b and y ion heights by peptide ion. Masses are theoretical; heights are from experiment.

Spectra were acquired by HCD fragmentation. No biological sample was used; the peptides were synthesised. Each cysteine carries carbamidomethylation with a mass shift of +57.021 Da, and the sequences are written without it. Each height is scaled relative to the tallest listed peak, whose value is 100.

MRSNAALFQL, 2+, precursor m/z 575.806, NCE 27
{132.102, 8} y1+
{260.160, 14} y2+
{316.153, 5} b6++
{372.695, 7} b7++
{407.229, 6} y3+
{446.229, 4} b8++
{510.258, 3} b9++
{560.261, 7} b5+
{631.298, 31} b6+
{744.382, 100} b7+
{863.462, 11} y8+
{891.451, 54} b8+
{1019.509, 13} b9+

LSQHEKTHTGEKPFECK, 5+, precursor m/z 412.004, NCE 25
{147.113, 5} y1+
{201.123, 8} b2+
{307.143, 13} y2+
{340.657, 25} y5++
{365.843, 4} y9+++
{445.212, 4} y11+++
{469.226, 9} y7++
{481.246, 5} b8++
{487.910, 8} y12+++
{497.737, 17} y8++
{530.924, 13} y13+++
{548.261, 31} y9++
{576.611, 100} y14+++
{583.254, 11} y4+
{616.790, 5} y10++
{680.307, 17} y5+

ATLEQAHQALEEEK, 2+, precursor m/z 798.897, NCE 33
{147.113, 100} y1+
{173.092, 37} b2+
{276.155, 80} y2+
{286.176, 14} b3+
{405.198, 64} y3+
{415.219, 33} b4+
{475.738, 8} b9++
{492.243, 11} y8++
{527.762, 6} y9++
{532.280, 6} b10++
{534.241, 67} y4+
{543.277, 16} b5+
{591.791, 14} y10++
{596.801, 6} b11++
{614.314, 22} b6+
{647.325, 59} y5+
{656.312, 36} y11++
{661.323, 4} b12++
{712.854, 57} y12++
{718.362, 68} y6+
{751.373, 44} b7+
{763.378, 27} y13++
{846.420, 35} y7+
{879.432, 65} b8+
{950.469, 67} b9+
{983.479, 96} y8+
{1054.516, 66} y9+
{1063.553, 45} b10+
{1182.575, 32} y10+
{1192.596, 49} b11+
{1311.618, 32} y11+
{1321.638, 37} b12+
{1424.702, 15} y12+
{1450.681, 22} b13+

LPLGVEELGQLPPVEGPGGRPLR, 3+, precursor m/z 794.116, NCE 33
{175.119, 33} y1+
{211.144, 100} b2+
{288.203, 7} y2+
{324.228, 10} b3+
{381.250, 22} b4+
{385.256, 16} y3+
{405.241, 14} y8++
{480.318, 15} b5+
{609.361, 12} b6+
{616.349, 68} y12++
{672.891, 17} y13++
{738.403, 24} b7+
{765.431, 64} y15++
{809.474, 11} y8+
{821.973, 27} y16++
{886.494, 27} y17++
{951.016, 38} y18++
{1000.550, 17} y19++
{1029.061, 33} y20++
{1103.615, 16} b22++
{1134.638, 22} y11+

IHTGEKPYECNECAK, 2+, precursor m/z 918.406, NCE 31
{251.150, 100} b2+
{352.198, 34} b3+
{378.181, 20} y3+
{507.223, 13} y4+
{538.262, 25} b5+
{666.357, 31} b6+
{793.335, 40} y13++
{861.864, 45} y14++
{1170.455, 90} y9+
{1298.550, 21} y10+
{1484.615, 29} y12+
{1585.662, 51} y13+

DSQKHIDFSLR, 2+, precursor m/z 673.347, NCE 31
{175.119, 14} y1+
{203.066, 6} b2+
{288.203, 2} y2+
{331.125, 7} b3+
{375.235, 5} y3+
{444.240, 22} y7++
{459.220, 4} b4+
{508.288, 20} y8++
{522.303, 42} y4+
{529.749, 1} b9++
{572.317, 7} y9++
{596.279, 4} b5+
{615.833, 41} y10++
{637.330, 35} y5+
{709.363, 14} b6+
{750.414, 48} y6+
{824.390, 14} b7+
{887.473, 100} y7+
{971.458, 2} b8+
{1015.568, 16} y8+
{1058.490, 1} b9+
{1143.627, 1} y9+
{1171.574, 2} b10+